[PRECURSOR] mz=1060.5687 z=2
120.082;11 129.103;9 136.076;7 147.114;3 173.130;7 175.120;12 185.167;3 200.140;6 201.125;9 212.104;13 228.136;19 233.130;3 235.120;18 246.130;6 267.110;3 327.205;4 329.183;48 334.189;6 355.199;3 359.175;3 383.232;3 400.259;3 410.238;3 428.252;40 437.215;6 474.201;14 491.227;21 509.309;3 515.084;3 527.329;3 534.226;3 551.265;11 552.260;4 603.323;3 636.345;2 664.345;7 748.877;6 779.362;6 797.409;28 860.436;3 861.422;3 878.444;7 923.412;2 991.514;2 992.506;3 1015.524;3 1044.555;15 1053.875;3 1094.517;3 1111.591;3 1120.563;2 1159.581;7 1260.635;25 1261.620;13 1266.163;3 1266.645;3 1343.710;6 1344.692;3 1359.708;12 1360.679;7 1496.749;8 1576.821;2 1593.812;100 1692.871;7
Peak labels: 175.120 (y1 +R); 603.323 (y4 +WIE); 860.436 (y6 +QE); 1044.555 (y8 +AI); 1159.581 (y9 +D); 1260.635 (y10 +T); 1359.708 (y11 +V); 1496.749 (y12 +H); 748.877 (y12²⁺); 1593.812 (y13 +P); 797.409 (y13²⁺); 1692.871 (y14 +V); 201.125 (b2 +TV); 329.183 (b3 +Q); 428.252 (b4 +V); 527.329 (b5 +V); 410.238 (b4-H2O); 509.309 (b5-H2O); 173.130 (a2); 400.259 (a4); 200.140 (internal-VQ-CO); 228.136 (internal-VQ); 235.120 (internal-PH); 327.205 (internal-VQV); 334.189 (internal-VPH)
Suggested sequence: TVQVVPHVTDAIQEWIER - high
Modified residues: none; Error: +7.8 ppm; Explained intensity: 65%; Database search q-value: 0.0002

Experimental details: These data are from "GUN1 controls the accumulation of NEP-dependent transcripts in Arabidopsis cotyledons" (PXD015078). The sample originates from Arabidopsis thaliana. Sample details: strain: Col-0; genotype: wild type; material: seedlings (cotyledons); treatment: lincomycin; time: 6 days after sowing; extract: soluble protein fraction. Proteins were digested with trypsin. Run on Q Exactive.